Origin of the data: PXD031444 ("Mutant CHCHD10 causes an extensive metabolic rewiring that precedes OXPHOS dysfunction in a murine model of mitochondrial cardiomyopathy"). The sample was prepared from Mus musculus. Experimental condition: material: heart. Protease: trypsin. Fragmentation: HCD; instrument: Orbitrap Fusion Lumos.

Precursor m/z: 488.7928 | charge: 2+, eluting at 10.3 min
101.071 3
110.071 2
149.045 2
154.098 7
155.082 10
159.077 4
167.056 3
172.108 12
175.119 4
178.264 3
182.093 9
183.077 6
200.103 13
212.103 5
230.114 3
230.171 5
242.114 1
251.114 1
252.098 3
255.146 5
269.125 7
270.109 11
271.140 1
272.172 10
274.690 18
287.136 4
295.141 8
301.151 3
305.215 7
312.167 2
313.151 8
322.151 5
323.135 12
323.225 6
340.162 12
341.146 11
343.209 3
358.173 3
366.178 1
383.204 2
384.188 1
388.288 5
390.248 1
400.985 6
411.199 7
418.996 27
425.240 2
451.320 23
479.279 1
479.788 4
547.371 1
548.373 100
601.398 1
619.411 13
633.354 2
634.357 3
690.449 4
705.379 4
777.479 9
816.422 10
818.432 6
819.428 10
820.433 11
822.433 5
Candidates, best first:
#1 AQASAPK[+304.2071] | 0.55
#2 AAQSAPK[+304.2071] | 0.20
Two adjacent residues could be the other way round.
Assignments, assuming the first:
ion	m/z
y2	548.37
y1	451.32
y3	619.41
b2	200.10
a2	172.11
b4-H2O	340.16
b4-NH3	341.15
y5	777.48
b2-H2O	182.09
whole tag	305.22
internal QAS-H2O	269.13
b5-H2O	411.20
b2-NH3	183.08
internal ASA-H2O	212.10
internal QAS	287.14
internal AS	159.08
prec-H2O 2+	479.79
imm. Q	101.07
internal ASA	230.11
b4	358.17
y3-H2O	601.40
b3	271.14